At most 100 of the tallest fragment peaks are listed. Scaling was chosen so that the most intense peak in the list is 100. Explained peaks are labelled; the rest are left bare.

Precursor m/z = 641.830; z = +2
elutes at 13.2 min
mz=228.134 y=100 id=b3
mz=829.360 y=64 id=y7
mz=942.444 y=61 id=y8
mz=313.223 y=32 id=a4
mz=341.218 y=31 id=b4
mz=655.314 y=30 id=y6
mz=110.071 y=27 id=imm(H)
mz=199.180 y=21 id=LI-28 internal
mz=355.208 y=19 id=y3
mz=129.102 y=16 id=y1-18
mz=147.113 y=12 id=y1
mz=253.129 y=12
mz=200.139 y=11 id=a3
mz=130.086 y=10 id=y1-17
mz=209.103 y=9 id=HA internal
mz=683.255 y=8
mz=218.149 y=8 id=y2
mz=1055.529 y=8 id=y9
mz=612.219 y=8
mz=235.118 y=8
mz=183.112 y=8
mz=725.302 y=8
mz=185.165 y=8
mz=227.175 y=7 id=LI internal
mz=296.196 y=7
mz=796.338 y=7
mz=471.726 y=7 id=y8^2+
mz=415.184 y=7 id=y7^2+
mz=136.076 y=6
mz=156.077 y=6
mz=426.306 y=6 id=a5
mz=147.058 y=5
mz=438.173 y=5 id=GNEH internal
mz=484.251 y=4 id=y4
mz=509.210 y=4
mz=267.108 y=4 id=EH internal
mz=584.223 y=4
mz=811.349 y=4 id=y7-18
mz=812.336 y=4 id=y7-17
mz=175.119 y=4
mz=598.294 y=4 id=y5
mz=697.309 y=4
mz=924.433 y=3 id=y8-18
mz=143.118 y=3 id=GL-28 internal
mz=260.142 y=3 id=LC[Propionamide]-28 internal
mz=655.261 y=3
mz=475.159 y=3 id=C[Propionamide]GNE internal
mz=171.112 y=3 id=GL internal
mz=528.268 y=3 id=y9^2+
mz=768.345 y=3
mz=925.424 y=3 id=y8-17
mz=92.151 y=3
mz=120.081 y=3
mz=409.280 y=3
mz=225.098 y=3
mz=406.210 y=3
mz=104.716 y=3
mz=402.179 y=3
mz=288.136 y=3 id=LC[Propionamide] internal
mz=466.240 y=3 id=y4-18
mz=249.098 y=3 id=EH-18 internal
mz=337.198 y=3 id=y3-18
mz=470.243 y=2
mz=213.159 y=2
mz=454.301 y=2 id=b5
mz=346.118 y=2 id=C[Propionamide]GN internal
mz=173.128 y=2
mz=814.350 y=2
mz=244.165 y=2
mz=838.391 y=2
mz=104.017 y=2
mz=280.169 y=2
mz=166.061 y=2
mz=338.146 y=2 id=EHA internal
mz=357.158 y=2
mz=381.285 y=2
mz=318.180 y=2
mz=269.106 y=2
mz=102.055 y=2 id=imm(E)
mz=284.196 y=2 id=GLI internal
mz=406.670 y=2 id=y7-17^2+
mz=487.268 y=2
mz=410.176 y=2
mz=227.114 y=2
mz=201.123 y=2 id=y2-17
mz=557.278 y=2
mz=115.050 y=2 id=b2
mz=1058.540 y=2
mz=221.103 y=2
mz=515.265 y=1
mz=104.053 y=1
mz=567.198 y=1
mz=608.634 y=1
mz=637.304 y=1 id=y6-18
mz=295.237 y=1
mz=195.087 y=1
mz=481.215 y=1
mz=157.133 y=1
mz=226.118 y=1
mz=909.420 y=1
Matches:
1) GGLILC[Propionamide]GNEHAK (90%)
Modified residues: propionamide on C6; Molecular formula: C54H91N17O17S; Protein: Serine hydroxymethyltransferase (glyA, A3DEB1); Organism: Acetivibrio thermocellus; Precursor neutral mass: 1281.645 Da

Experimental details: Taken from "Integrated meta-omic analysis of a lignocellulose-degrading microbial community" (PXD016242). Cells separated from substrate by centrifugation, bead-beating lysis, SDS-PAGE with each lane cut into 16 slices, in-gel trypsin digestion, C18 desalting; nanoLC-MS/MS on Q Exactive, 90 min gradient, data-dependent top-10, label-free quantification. The digestion used trypsin. Measured on Q Exactive (HCD).